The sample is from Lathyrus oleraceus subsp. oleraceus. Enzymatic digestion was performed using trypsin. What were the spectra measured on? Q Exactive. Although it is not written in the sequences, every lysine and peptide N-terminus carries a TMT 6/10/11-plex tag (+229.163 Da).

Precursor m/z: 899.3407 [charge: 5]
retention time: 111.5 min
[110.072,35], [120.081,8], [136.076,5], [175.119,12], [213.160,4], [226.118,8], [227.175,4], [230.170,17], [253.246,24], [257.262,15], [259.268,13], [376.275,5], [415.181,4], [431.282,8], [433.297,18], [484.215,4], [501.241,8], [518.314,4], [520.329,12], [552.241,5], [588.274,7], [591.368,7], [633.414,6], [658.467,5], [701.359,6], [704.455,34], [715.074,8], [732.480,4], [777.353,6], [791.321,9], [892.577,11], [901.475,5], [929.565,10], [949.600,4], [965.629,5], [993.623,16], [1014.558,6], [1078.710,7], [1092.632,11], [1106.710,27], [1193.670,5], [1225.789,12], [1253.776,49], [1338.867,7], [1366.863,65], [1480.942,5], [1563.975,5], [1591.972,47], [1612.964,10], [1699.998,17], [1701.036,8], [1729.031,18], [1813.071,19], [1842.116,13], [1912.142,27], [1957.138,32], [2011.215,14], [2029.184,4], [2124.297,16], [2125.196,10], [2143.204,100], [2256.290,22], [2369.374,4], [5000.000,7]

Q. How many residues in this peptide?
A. Number of residues: 35.

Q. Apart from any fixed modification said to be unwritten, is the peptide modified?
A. None.

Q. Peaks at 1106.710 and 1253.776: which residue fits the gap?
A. That is a gap of 147.066, so it matches phenylalanine (F) (residue mass 147.068).

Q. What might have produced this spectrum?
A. AKPHTIFLPQHIDADLILVVLSGKAILTVLSPNDR
Confidence: 98%

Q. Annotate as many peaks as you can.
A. 110.072 imm. H | 120.081 imm. F | 175.119 y1 | 213.160 int LV | 226.118 int PQ | 227.175 int LI | 230.170 intact tag | 415.181 int IDAD | 484.215 y4-NH3 | 501.241 y4 | 588.274 y5 | 658.467 b2 | 701.359 y6 | 715.074 b15 3+ | 892.577 b4 | 901.475 y8 | 965.629 a5 | 993.623 b5 | 1014.558 y9 | 1078.710 a6 | 1106.710 b6 | 1225.789 a7 | 1253.776 b7 | 1338.867 a8 | 1366.863 b8 | 1563.975 a10 | 1591.972 b10 | 1612.964 y13 | 1699.998 y14 | 1701.036 a11 | 1729.031 b11 | 1813.071 y15 | 1842.116 b12 | 1912.142 y16 | 1957.138 b13 | 2011.215 y17 | 2124.297 y18 | 2125.196 b15-H2O | 2143.204 b15 | 2256.290 b16 | 2369.374 b17

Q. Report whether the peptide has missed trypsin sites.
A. Yes, 1; the enzyme did not cut after K24.

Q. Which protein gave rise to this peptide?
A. Convicilin (CVCB, P13919, Pisum sativum), residues 247 to 281; it is shared, with other genes numbering 1.

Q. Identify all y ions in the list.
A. y1, y4, y5, y6, y8, y9, y13, y14, y15, y16, y17 and y18.